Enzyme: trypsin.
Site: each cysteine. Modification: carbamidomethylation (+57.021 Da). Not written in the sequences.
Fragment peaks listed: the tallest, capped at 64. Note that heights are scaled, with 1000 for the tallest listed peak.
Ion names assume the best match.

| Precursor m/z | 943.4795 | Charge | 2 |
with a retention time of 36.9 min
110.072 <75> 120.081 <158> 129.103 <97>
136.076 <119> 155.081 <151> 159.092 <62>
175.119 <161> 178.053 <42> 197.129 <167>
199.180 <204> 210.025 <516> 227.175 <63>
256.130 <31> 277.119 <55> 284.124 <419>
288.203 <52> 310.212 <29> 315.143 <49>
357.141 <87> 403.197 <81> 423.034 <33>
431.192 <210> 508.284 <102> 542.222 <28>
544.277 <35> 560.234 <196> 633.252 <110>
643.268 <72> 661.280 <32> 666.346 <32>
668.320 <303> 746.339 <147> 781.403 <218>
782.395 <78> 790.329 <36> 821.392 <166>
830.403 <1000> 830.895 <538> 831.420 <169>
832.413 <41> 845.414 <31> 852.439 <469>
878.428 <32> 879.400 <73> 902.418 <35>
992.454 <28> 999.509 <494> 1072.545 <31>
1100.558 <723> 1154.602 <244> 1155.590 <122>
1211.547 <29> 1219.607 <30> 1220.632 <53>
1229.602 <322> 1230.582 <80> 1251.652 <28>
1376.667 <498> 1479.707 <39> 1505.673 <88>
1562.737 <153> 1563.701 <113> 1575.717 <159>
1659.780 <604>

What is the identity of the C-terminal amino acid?
Arginine (R).

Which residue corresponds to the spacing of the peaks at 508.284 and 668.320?
Gap: 160.036 | Match: cysteine (C) with carbamidomethylation | Residue mass: 160.031

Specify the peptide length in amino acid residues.
Number of residues: 16.

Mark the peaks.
[(120.081, "imm(F)"), (136.076, "imm(Y)"), (155.081, "internal PG"), (175.119, "y1"), (199.180, "a2"), (227.175, "b2"), (277.119, "internal EF"), (284.124, "internal PGE"), (288.203, "y2"), (431.192, "internal PGEF"), (508.284, "y4"), (560.234, "internal PGEFE"), (661.280, "internal PGEFET"), (668.320, "y5"), (781.403, "y6"), (821.392, "y14-H2O++"), (830.403, "y14++"), (852.439, "y7"), (878.428, "y15-NH3++"), (999.509, "y8"), (1100.558, "y9"), (1229.602, "y10"), (1376.667, "y11"), (1562.737, "y13"), (1659.780, "y14")]

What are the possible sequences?
IIPGEFETFALCGYIR
Estimated probability: 0.99

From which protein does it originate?
40S ribosomal protein S21 (ACA1_131810, L8GN61), residues 42 to 57.

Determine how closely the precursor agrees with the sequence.
Theory gives m/z 943.4795; the error is then 0.0 ppm.

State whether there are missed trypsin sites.
None were missed.